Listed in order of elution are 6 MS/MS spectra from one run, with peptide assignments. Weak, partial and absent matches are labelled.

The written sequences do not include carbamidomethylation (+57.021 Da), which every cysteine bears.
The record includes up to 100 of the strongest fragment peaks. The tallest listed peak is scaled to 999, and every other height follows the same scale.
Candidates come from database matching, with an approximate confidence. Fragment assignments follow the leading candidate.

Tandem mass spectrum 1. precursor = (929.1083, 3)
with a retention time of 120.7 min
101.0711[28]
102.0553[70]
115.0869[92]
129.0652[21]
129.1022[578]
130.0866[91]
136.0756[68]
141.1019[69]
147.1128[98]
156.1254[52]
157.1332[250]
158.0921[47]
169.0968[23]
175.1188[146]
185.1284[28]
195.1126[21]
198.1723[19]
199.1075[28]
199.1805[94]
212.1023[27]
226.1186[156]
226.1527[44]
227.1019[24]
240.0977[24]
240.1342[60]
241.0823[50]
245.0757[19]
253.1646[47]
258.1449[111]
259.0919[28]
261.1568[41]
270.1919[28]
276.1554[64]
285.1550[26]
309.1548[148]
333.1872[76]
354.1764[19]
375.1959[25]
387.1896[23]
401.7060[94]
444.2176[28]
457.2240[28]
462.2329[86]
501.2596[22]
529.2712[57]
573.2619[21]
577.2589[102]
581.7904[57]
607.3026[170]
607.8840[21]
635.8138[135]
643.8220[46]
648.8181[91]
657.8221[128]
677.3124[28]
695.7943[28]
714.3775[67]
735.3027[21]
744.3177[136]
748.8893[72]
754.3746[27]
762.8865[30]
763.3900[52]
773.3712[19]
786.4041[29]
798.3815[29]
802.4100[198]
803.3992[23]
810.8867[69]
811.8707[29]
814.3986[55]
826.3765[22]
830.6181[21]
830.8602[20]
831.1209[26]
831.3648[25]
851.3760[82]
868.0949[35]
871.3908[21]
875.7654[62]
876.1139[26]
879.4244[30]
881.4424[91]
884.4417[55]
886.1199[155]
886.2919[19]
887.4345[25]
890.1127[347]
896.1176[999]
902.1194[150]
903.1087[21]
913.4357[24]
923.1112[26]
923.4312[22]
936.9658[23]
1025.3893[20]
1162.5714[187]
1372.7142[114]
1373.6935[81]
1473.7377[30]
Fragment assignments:
mz,ion
175.1188,y1
677.3124,y6
851.3760,y8
1162.5714,y11
581.7904,y11^2+
1372.7142,y13
1473.7377,y14
270.1919,b2
814.3986,b7
529.2712,b9^2+
811.8707,b14^2+
158.0921,y1-NH3
573.2619,y5-NH3
936.9658,y18-H3PO4^2+
253.1646,b2-NH3
607.3026,b11-H3PO4^2+
657.8221,b12-H3PO4^2+
762.8865,b14-H3PO4^2+
786.4041,a7
896.1176,p-H3PO4^3+
923.1112,p-NH3^3+
101.0711,Q immonium
102.0553,E immonium
763.3900,b14-H3PO4^2+ isotope
Suggested sequence: LREQGTESRSS[+79.9663]TPLPTISSSAENTR isolated at M+1
How sure: 45%
Other contenders: LREQGTESRS[+79.9663]STPLPTISSSAENTR isolated at M+1 [25%]; LREQGTESRSST[+79.9663]PLPTISSSAENTR isolated at M+1 [20%]; other [10%]
Positional isomers that this scan does not fully resolve.
Protein match: Lamina-associated polypeptide 2, isoform alpha (TMPO, P42166) | Neutral mass: 2784.303 Da (M+1 peak)

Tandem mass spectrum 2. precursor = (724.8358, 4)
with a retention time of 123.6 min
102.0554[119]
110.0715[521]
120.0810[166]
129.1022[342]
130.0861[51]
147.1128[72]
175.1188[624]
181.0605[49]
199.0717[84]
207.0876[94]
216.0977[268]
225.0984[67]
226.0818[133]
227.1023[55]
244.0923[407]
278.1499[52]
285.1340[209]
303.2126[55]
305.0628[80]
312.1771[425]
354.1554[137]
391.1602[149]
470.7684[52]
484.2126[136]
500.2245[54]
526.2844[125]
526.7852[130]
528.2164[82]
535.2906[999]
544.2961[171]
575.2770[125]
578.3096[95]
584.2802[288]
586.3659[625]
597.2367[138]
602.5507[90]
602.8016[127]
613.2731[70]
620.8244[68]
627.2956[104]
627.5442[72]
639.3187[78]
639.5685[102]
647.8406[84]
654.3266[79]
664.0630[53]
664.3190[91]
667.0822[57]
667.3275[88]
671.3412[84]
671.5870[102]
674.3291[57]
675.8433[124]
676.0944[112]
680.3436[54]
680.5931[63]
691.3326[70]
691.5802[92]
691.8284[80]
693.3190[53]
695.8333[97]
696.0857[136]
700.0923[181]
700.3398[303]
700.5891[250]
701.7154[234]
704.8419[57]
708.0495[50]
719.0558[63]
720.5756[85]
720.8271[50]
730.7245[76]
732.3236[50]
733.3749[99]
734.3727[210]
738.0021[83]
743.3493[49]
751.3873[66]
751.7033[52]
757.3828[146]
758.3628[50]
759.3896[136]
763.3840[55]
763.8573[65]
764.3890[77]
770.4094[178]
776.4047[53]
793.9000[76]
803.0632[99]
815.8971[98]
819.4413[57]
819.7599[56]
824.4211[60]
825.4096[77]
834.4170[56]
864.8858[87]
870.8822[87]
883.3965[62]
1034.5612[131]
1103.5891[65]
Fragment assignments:
mz,ion
175.1188,y1
303.2126,y2
586.3659,y5
584.2802,y9^2+
664.3190,y17^3+
734.3727,y19^3+
244.0923,b2
391.1602,b3
528.2164,b4
864.8858,b15^2+
470.7684,y8-H3PO4^2+
535.2906,y9-H3PO4^2+
575.2770,y9-H2O^2+
733.3749,y13-H3PO4^2+
226.0818,b2-H2O
597.2367,b5-H3PO4
815.8971,b15-H3PO4^2+
216.0977,a2
500.2245,a4
700.0923,p-H3PO4^4+
285.1340,FH internal
305.0628,HS[+79.9663] internal
102.0554,E immonium
110.0715,H immonium
120.0810,F immonium
700.3398,p-H3PO4^4+ isotope
700.5891,p-H3PO4^4+ 2nd isotope
Suggested sequence: NEFHS[+79.9663]PIGLTRPSPDERES[+79.9663]PSVKR isolated at M+1
How sure: 85%
Other contenders: other [15%]
Mods: phosphorylation on S5 and phosphorylation on S19 | Matched intensity: 49% | Protein match: Myocyte-specific enhancer factor 2C (MEF2C, Q06413) | Neutral mass: 2895.314 Da (M+1 peak)

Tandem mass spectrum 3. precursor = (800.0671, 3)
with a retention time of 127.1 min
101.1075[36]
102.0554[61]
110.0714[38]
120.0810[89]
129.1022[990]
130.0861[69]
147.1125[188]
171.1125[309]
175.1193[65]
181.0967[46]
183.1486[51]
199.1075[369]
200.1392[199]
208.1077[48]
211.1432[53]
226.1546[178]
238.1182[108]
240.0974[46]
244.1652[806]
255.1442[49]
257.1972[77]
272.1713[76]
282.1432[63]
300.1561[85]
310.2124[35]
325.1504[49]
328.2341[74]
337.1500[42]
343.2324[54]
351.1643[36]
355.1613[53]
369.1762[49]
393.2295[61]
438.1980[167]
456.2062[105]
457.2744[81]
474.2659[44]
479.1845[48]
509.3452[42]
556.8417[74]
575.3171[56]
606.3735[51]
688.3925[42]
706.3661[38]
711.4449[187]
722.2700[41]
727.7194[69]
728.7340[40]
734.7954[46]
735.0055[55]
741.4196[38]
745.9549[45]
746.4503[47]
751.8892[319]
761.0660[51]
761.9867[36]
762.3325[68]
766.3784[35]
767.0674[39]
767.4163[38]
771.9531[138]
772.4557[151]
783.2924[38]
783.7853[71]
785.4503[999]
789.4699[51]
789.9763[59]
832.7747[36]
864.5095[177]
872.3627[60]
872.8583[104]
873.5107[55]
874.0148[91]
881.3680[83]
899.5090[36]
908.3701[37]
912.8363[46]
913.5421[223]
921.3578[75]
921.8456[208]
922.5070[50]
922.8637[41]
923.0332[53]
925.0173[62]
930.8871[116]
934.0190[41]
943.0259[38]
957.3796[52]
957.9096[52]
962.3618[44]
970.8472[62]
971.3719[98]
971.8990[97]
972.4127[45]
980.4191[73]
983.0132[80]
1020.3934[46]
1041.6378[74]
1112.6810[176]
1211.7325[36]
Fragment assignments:
mz,ion
175.1193,y1
272.1713,y2
474.2659,y4
575.3171,y5
688.3925,y6
785.4503,y7
393.2295,y7^2+
913.5421,y8
457.2744,y8^2+
1041.6378,y9
1112.6810,y10
556.8417,y10^2+
1211.7325,y11
606.3735,y11^2+
711.4449,y13^2+
922.5070,y17^2+
199.1075,b2
300.1561,b3
722.2700,b7
255.1442,y2-NH3
745.9549,y14-H3PO4^2+
789.4699,y15-H3PO4^2+
873.5107,y17-H3PO4^2+
181.0967,b2-H2O
282.1432,b3-H2O
369.1762,b4-H2O
456.2062,b5-H3PO4
171.1125,a2
767.0674,p-H3PO4^3+
310.2124,PLV internal
328.2341,AKK internal
509.3452,PLVAK internal
101.1075,K immonium
746.4503,y14-H3PO4^2+ isotope
789.9763,y15-H3PO4^2+ isotope
874.0148,y17-H3PO4^2+ isotope
Suggested sequence: TPTSS[+79.9663]PASS[+79.9663]PLVAKKPLTTTPR isolated at M+1
How sure: 75%
Other contenders: TPTS[+79.9663]SPASS[+79.9663]PLVAKKPLTTTPR isolated at M+1 [20%]
Positional isomers that this scan does not fully resolve.
Protein match: Ribosomal RNA processing protein 1 homolog B (RRP1B, Q14684) | Neutral mass: 2397.179 Da (M+1 peak)

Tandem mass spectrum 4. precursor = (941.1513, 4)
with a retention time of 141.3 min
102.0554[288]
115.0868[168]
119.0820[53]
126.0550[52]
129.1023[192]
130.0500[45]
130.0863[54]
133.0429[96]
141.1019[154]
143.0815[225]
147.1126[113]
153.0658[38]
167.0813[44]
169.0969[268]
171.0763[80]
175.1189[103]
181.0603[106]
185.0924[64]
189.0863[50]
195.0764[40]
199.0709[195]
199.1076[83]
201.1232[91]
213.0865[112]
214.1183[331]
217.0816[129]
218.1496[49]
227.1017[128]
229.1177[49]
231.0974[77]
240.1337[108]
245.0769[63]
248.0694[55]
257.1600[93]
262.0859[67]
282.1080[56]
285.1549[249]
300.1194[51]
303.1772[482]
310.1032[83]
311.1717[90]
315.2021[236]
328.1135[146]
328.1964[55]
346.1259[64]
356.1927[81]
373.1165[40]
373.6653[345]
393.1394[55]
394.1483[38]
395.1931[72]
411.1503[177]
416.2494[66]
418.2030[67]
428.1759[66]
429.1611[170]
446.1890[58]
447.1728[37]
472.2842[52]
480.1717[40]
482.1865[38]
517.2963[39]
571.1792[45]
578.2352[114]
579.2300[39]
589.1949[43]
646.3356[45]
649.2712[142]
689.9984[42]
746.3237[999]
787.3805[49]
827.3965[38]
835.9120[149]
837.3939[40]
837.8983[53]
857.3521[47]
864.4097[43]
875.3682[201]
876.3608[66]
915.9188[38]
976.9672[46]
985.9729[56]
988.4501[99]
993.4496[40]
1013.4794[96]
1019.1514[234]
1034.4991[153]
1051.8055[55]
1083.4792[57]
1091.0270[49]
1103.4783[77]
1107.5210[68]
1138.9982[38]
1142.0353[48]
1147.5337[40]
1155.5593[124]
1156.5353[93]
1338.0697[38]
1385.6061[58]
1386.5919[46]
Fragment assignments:
mz,ion
175.1189,y1
303.1772,y3
418.2030,y4
578.2352,y5
649.2712,y6
746.3237,y7
373.6653,y7^2+
875.3682,y8
988.4501,y9
1103.4783,y10
1385.6061,y13
217.0816,b2
346.1259,b3
447.1728,b4
857.3521,y8-H2O
199.0709,b2-H2O
328.1135,b3-H2O
429.1611,b4-H2O
589.1949,b5-H2O
102.0554,a1
189.0863,a2
395.1931,PPAE internal
133.0429,C(cam) immonium
Suggested sequence: ESETCPPAEPS[+79.9663]EN[+0.9840]RRPLEAGSPGQDLEPACDGAR isolated at M+1
How sure: 30%
Other contenders: ESETCPPAEPSENRRPLEAGS[+79.9663]PGQDLEPACDGAR isolated at M+2 [30%]; ESETCPPAEPS[+79.9663]ENRRPLEAGSPGQDLEPACDGAR isolated at M+2 [15%]; ESETCPPAEPS[+79.9663]ENRRPLEAGSPGQ[+0.9840]DLEPACDGAR isolated at M+1 [15%]
Protein match: Fibrosin-1-like protein (FBRSL1, Q9HCM7) | Neutral mass: 3760.576 Da (M+1 peak)

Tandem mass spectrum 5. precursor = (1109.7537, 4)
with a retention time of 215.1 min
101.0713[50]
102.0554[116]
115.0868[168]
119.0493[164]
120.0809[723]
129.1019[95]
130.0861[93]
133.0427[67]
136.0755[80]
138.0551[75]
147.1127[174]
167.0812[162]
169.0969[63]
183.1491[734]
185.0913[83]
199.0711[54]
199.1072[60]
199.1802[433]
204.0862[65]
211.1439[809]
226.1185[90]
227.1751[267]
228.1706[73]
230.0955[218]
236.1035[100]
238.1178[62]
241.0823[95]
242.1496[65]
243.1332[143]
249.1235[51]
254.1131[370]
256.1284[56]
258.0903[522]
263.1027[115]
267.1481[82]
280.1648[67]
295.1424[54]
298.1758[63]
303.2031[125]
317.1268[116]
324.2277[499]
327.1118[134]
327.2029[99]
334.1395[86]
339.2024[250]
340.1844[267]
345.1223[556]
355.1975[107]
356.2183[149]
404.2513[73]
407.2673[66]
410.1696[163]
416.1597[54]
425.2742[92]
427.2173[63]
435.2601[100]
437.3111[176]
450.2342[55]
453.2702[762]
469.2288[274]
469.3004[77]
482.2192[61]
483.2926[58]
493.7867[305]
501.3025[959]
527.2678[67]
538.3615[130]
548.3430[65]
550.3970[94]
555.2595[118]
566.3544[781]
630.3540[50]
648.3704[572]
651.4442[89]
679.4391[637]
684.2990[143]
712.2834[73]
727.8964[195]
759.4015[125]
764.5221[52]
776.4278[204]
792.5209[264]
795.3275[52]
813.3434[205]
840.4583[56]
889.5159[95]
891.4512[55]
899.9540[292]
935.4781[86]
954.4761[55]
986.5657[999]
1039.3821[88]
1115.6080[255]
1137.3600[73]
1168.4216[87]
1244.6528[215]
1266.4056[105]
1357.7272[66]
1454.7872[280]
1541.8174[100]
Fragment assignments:
mz,ion
147.1127,y1
303.2031,y3
404.2513,y4
501.3025,y5
648.3704,y6
776.4278,y7
889.5159,y8
986.5657,y9
493.7867,y9^2+
1115.6080,y10
1244.6528,y11
1357.7272,y12
1454.7872,y13
727.8964,y13^2+
1541.8174,y14
899.9540,y16^2+
935.4781,y17^2+
227.1751,b2
324.2277,b3
437.3111,b4
550.3970,b5
679.4391,b6
792.5209,b7
129.1019,y1-H2O
130.0861,y1-NH3
228.1706,y2-H2O
483.2926,y5-H2O
242.1496,y5-H2O^2+
630.3540,y6-H2O
759.4015,y7-NH3
199.1802,a2
651.4442,a6
764.5221,a7
167.0812,SP-H2O internal
169.0969,AP internal
183.1491,IP-CO internal
185.0913,SP internal
199.1072,PT internal
211.1439,IP internal
230.0955,PC-CO internal
238.1178,PTG-H2O internal
243.1332,LE internal
256.1284,PTG internal
258.0903,PC internal
263.1027,FD internal
267.1481,FF-CO internal
280.1648,SPL-H2O internal
295.1424,FF internal
298.1758,SPL internal
327.1118,PCS-H2O internal
334.1395,FDA internal
339.2024,PLQ internal
340.1844,ELP internal
345.1223,PCS internal
355.1975,PTGV internal
356.2183,LLE internal
410.1696,FFD internal
416.1597,APCS internal
427.2173,SPLE internal
453.2702,PLLE internal
469.2288,PLEE internal
469.3004,LLEL internal
555.2595,PCSPL internal
566.3544,PLLEL internal
684.2990,PCSPLE internal
101.0713,Q immonium
102.0554,E immonium
120.0809,F immonium
133.0427,C(cam) immonium
Suggested sequence: IIPLLELPS[+79.9663]VS[+79.9663]EDDSEEEFFDAPCSPLEEPLQFPTGVK isolated at M+2
How sure: 45%
Other contenders: IIPLLELPS[+79.9663]VSEDDS[+79.9663]EEEFFDAPCSPLEEPLQFPTGVK isolated at M+2 [35%]; IIPLLELPSVS[+79.9663]EDDS[+79.9663]EEEFFDAPCSPLEEPLQFPTGVK isolated at M+2 [20%]
Positional isomers that this scan does not fully resolve.
Protein match: Intermembrane lipid transfer protein VPS13A (VPS13A, Q96RL7) | Neutral mass: 4434.986 Da (M+2 peak)

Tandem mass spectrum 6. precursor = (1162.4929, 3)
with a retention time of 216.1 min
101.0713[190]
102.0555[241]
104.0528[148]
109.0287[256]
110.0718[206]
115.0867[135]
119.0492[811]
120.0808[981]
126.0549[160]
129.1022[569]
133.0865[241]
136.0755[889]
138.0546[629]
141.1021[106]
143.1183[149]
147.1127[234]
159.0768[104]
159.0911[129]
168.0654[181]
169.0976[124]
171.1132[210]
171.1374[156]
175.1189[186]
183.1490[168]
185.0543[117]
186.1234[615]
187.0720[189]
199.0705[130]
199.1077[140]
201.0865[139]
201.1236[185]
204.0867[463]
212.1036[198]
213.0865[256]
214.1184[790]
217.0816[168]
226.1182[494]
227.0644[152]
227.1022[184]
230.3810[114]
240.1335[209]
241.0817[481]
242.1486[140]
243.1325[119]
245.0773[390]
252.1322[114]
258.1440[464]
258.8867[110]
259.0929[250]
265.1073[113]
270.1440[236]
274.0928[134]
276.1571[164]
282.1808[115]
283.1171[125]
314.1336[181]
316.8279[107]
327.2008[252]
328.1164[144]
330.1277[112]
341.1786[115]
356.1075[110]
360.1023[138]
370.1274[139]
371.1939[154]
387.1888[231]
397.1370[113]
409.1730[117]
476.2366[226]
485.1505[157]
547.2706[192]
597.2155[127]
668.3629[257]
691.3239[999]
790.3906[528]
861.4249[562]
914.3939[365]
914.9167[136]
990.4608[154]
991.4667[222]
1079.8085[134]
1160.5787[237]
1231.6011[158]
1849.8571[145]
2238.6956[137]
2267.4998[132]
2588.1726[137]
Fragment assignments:
mz,ion
147.1127,y1
276.1571,y2
476.2366,y4
547.2706,y5
691.3239,y7
790.3906,y8
861.4249,y9
990.4608,y10
1160.5787,y12
1231.6011,y13
214.1184,b2
327.2008,b3
129.1022,y1-H2O
258.1440,y2-H2O
387.1888,y3-H2O
914.9167,y19-NH3^2+
186.1234,a2
242.1486,AGI internal
314.1336,PES internal
330.1277,AEE internal
371.1939,EAGI internal
102.0555,E immonium
136.0755,Y immonium
991.4667,y10 isotope
Suggested sequence: NVLSS[+79.9663]LAVYAEDS[+79.9663]EPESDGEAGIEAVGSAAEEK isolated at M+2
How sure: 20%
Other contenders: NVLSSLAVYAEDS[+79.9663]EPES[+79.9663]DGEAGIEAVGSAAEEK isolated at M+2 [15%]; NVLSS[+79.9663]LAVYAEDSEPES[+79.9663]DGEAGIEAVGSAAEEK isolated at M+2 [15%]; NVLS[+79.9663]SLAVYAEDS[+79.9663]EPESDGEAGIEAVGSAAEEK isolated at M+2 [10%]; other [40%]
Positional isomers that this scan does not fully resolve.
Neutral mass: 3484.457 Da (M+2 peak)

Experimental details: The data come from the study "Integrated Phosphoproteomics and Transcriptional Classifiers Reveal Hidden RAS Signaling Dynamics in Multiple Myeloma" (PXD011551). Taxonomy: Homo sapiens. Experimental condition: health: multiple myeloma; strain: AMO-1; extract: phosphopeptide enrichment (Fe3+-IMAC). Digestion of the proteins employed trypsin. Fragmentation: HCD; instrument: Q Exactive Plus.